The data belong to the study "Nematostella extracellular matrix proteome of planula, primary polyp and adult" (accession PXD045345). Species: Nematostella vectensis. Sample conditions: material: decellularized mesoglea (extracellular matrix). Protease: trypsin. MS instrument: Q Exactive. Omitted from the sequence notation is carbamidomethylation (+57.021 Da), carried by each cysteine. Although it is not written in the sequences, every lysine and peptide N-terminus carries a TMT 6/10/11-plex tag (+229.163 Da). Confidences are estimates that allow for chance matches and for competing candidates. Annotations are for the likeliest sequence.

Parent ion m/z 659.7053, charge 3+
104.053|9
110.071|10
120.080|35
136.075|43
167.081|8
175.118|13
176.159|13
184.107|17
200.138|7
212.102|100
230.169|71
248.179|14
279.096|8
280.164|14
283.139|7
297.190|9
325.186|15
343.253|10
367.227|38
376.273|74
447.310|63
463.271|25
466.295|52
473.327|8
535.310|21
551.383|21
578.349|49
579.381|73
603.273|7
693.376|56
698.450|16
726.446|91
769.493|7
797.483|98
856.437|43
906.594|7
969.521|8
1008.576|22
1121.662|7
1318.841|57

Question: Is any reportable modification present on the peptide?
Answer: No modifications to list.

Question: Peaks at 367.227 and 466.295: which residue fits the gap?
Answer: The residue matching the gap of 99.068 is valine (V), residue mass 99.068.

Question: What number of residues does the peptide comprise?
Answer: Length: 13 residues.

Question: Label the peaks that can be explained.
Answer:
104.053,imm(M)
110.071,imm(H)
120.080,imm(F)
136.075,imm(Y)
184.107,internal-PN-28
212.102,internal-PN
230.169,cleaved tag
279.096,internal-YD
283.139,internal-APN
325.186,internal-PNI
367.227,b1
376.273,y1
447.310,y2
466.295,b2
551.383,a3
578.349,y3
579.381,b3
603.273,internal-PNIYD
693.376,y4
698.450,a4
726.446,b4
769.493,a5
797.483,b5
856.437,y5
969.521,y6
1008.576,b7
1121.662,b8

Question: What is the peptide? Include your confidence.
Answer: HVIFAPNIYDMAK, high, 99%